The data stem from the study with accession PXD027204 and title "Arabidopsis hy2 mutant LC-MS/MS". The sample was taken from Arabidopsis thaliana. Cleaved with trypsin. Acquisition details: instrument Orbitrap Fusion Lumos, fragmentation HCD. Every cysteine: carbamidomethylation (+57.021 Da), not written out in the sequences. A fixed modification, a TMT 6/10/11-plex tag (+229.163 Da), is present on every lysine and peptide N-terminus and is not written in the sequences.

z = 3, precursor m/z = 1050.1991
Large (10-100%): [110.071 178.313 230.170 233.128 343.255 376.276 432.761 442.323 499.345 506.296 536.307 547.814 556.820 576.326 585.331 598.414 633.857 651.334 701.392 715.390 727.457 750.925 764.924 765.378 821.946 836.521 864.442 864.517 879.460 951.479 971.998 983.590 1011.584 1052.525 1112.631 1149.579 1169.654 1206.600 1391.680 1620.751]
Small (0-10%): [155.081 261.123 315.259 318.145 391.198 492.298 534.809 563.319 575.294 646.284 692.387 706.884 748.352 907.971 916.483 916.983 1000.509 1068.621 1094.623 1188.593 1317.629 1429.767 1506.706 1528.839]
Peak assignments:
376.276	y1 +K
536.307	y2 +C
651.334	y3 +D
765.378	y4 +N
864.442	y5 +V
951.479	y6 +S
1052.525	y7 +T
1149.579	y8 +P
575.294	y8^2
1206.600	y9 +G
1391.680	y11 +GQ
1506.706	y12 +D
1620.751	y13 +N
343.255	b1 +I
442.323	b2 +V
499.345	b3 +G
598.414	b4 +V
727.457	b5 +E
864.517	b6 +H
432.761	b6^2
1011.584	b7 +F
506.296	b7^2
1112.631	b8 +T
556.820	b8^2
1169.654	b9 +G
585.331	b9^2
633.857	b10^2 +P
1429.767	b11 +Y
715.390	b11^2
1528.839	b12 +V
764.924	b12^2
821.946	b13^2 +N
879.460	b14^2 +D
907.971	b15^2 +G
971.998	b16^2 +Q
1000.509	b17^2 +G
748.352	y4-NH3
1188.593	y9-H2O
1317.629	y10-NH3
1094.623	b8-H2O
547.814	b8-H2O^2
576.326	b9-H2O^2
315.259	a1
836.521	a6
983.590	a7
155.081	int. GP
233.128	int. PY-CO
261.123	int. PY
318.145	int. GPY
646.284	int. PYVNDG
110.071	H immonium
230.170	cleaved tag
Call: IVGVEHFTGPYVNDGQGPTSVNDCK
Reliability: confident
Mods: only the fixed ones | Formula: C132[13C]8H216N34[15N]2O44S | Cleavages seen: 24 of 24 | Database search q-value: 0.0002 | Measured neutral mass: 3147.575 Da | Stretches of unproven order: none